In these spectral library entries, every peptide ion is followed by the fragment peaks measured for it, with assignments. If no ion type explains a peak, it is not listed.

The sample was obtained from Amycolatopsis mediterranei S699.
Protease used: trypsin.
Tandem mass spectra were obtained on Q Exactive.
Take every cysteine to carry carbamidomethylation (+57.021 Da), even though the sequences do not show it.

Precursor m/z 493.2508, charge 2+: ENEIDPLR
x:70.066, int:914, label:immonium P
x:84.045, int:2140, label:immonium E-H2O
x:86.097, int:6118, label:immonium L/I
x:102.055, int:2476, label:a_1
x:175.119, int:2485, label:y_1
x:216.098, int:1103, label:a_2
x:226.081, int:1638, label:b_2-H2O
x:244.092, int:886, label:b_2
x:355.124, int:1547, label:b_3-H2O
x:385.254, int:10000, label:y_3
x:500.281, int:4282, label:y_4
x:613.367, int:1804, label:y_5
x:742.408, int:1499, label:y_6
Reliability: near certain, 99%

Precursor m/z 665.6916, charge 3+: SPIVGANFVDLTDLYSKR
x:157.097, int:4976, label:a_2
x:175.119, int:2286, label:y_1
x:183.148, int:2090, label:PI-CO internal
x:185.092, int:5630, label:b_2
x:187.144, int:1216, label:LT-CO internal
x:201.122, int:533, label:DL-CO internal
x:211.145, int:1885, label:PI internal
x:215.140, int:539, label:LT internal
x:229.119, int:531, label:DL internal
x:243.108, int:1638, label:GAN internal
x:280.164, int:578, label:b_3-H2O
x:298.176, int:5264, label:b_3
x:369.250, int:720, label:a_4
x:390.178, int:1852, label:GANF internal
x:390.246, int:1193, label:y_3
x:397.243, int:1229, label:b_4
x:553.308, int:2542, label:y_4
x:639.345, int:634, label:b_7
x:678.863, int:591, label:y_11²⁺
x:735.884, int:745, label:y_12²⁺
x:781.418, int:3574, label:y_6
x:786.414, int:1515, label:b_8
x:799.909, int:4595, label:y_14²⁺
x:849.444, int:3350, label:y_15²⁺
x:882.464, int:5513, label:y_7
x:905.992, int:1127, label:y_16²⁺
x:995.552, int:3093, label:y_8
x:1000.513, int:540, label:b_10
x:1110.579, int:10000, label:y_9
x:1209.649, int:4067, label:y_10
Reliability: near certain, 99%

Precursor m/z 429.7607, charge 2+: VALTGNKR
x:72.081, int:10000, label:immonium V
x:84.081, int:1001, label:immonium K-NH3
x:86.097, int:7212, label:immonium L/I
x:143.118, int:5557, label:a_2
x:157.133, int:1624, label:AL-CO internal
x:171.112, int:6455, label:b_2
x:175.118, int:2356, label:y_1
x:185.128, int:822, label:AL internal
x:187.143, int:728, label:LT-CO internal
x:215.139, int:725, label:LT internal
x:284.195, int:539, label:b_3
x:288.165, int:2156, label:y_5²⁺
x:303.213, int:429, label:y_2
x:335.703, int:616, label:y_6-H2O²⁺
x:343.196, int:889, label:ALTG internal
x:344.708, int:3325, label:y_6²⁺
x:371.220, int:956, label:y_7-H2O²⁺
x:380.226, int:3264, label:y_7²⁺
x:420.752, int:433, label:prec-H2O²⁺
x:474.277, int:3975, label:y_4
x:558.296, int:443, label:y_5-NH3
x:575.324, int:8535, label:y_5
x:688.408, int:5454, label:y_6
x:759.445, int:1541, label:y_7
Reliability: near certain, 99%